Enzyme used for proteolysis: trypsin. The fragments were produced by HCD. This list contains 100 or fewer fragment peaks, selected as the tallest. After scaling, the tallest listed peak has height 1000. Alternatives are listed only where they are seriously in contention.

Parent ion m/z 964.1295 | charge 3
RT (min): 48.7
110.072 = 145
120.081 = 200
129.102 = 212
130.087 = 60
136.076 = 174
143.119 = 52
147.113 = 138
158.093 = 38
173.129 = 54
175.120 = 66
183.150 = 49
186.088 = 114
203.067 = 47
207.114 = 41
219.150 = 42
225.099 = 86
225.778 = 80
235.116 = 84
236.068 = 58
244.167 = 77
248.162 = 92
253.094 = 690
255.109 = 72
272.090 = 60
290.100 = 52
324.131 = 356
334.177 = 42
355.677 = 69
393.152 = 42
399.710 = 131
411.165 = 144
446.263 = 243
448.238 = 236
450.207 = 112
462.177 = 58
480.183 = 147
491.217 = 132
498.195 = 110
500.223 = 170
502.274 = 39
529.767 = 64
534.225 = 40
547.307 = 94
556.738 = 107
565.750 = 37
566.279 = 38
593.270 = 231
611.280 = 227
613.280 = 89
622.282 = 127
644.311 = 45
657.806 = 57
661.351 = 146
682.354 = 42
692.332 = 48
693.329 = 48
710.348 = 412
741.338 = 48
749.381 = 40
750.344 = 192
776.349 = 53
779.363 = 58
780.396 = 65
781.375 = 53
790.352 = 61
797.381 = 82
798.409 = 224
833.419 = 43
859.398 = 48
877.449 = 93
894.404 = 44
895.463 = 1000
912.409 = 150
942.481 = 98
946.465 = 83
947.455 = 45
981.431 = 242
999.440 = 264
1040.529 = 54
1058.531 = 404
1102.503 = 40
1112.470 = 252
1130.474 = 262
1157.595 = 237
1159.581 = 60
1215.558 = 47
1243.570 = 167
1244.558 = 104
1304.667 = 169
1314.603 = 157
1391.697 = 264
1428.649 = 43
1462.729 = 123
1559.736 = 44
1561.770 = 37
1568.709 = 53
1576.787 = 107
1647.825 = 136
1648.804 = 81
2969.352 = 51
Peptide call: DHASSLVSDSMLANASFVYPHNTPTTK
Reliability: 0.99
Modified residues: none | Formula: C125H192N34O43S | Mass error: +2.2 ppm | Share of listed intensity explained: 85% | Cleavages seen: 24 of 26
Fragment ions: 110.072 H immonium | 120.081 F immonium | 129.102 y1-H2O | 130.087 y1-NH3 | 136.076 Y immonium | 147.113 y1 | 158.093 internal AN-CO | 186.088 internal AN | 203.067 internal SD | 225.099 a2 | 248.162 y2 | 253.094 b2 | 272.090 internal SDS-H2O | 290.100 internal SDS | 324.131 b3 | 334.177 internal SFV | 355.677 b7 2+ | 393.152 b4-H2O | 399.710 y7 2+ | 411.165 b4 | 446.263 y4 | 448.238 y8 2+ | 480.183 b5-H2O | 491.217 b10-H2O 2+ | 498.195 b5 | 500.223 b10 2+ | 529.767 y9 2+ | 547.307 y5 | 556.738 b11-H2O 2+ | 565.750 b11 2+ | 593.270 b6-H2O | 611.280 b6 | 613.280 b12-H2O 2+ | 622.282 b12 2+ | 657.806 b13 2+ | 661.351 y6 | 682.354 a7 | 692.332 b7-H2O | 710.348 b7 | 741.338 b15-H2O 2+ | 750.344 b15 2+ | 779.363 b8-H2O | 780.396 y7-H2O | 797.381 b8 | 798.409 y7 | 877.449 y8-H2O | 894.404 b9-H2O | 895.463 y8 | 912.409 b9 | 946.465 y17 2+ | 981.431 b10-H2O | 999.440 b10 | 1040.529 y9-H2O | 1058.531 y9 | 1112.470 b11-H2O | 1130.474 b11 | 1157.595 y10 | 1243.570 b12 | 1304.667 y11 | 1314.603 b13 | 1391.697 y12 | 1428.649 b14 | 1462.729 y13 | 1559.736 y14-NH3 | 1568.709 b16-H2O | 1576.787 y14 | 1647.825 y15